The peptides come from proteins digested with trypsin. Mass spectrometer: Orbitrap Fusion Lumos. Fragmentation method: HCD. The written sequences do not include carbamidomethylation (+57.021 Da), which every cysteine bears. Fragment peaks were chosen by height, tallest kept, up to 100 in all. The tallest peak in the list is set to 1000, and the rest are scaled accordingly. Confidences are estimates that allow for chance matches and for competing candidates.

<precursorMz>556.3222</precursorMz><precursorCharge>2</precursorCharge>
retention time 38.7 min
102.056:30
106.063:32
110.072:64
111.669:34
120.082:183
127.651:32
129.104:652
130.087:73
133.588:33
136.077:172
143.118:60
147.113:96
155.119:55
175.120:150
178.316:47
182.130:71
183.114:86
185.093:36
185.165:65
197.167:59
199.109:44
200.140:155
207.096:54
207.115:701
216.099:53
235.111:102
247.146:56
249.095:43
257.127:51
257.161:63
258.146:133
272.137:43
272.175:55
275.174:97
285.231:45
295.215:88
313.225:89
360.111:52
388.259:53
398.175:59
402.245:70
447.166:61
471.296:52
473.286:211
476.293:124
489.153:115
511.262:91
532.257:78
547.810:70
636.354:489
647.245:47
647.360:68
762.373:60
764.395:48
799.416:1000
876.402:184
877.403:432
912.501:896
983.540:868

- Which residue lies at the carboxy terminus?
  Residue: arginine (R).

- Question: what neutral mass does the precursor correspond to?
  A neutral mass of 1110.630 Da follows from (m/z − 1.00728) × 2.

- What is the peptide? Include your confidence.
  * KAIYYAINR | 99%

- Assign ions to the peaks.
  immonium Y = 136.08 | y(1) = 175.12 | b(2)-H2O = 182.13 | b(2)-NH3 = 183.11 | b(2) = 200.14 | YA-CO internal = 207.12 | YA internal = 235.11 | y(2)-NH3 = 272.14 | a(3) = 285.23 | b(3)-H2O = 295.22 | b(3) = 313.23 | YYA internal = 398.18 | y(3) = 402.25 | y(4) = 473.29 | b(4) = 476.29 | AIYY internal = 511.26 | precursor-NH3++ = 547.81 | y(5) = 636.35 | y(6) = 799.42 | y(7) = 912.50 | y(8) = 983.54

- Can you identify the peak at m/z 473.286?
  m/z 473.286 is due to y(4), that is, the last 4 residues (AINR), charge 1+.

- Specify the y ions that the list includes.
  y1, y3, y4, y5, y6, y7 and y8.

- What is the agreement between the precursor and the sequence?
  The deviation from the calculated m/z of 556.3166 is +10.1 ppm.